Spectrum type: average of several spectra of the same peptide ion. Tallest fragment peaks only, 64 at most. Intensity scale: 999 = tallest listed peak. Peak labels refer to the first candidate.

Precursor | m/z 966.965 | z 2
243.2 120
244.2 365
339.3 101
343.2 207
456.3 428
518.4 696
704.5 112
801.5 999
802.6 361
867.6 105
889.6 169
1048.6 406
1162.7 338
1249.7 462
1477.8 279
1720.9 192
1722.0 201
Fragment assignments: 518.4 y4; 704.5 y6; 801.5 y7; 1048.6 y9; 1162.7 y10; 1249.7 y11; 1477.8 y13; 1720.9 y16; 456.3 b5; 867.6 b9-H2O; 802.6 y7 isotope; 1722.0 y16 isotope
Peptide: VIGGEIDSNC(cam)SPSVLEEK - strong, 90%
Modified residues: carbamidomethylation on C10; Molecular formula: C80H133N21O32S

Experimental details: The sample was obtained from Zea mays. Fragment ions were generated by HCD. MS2 resolution: low (0.5 m/z tolerance).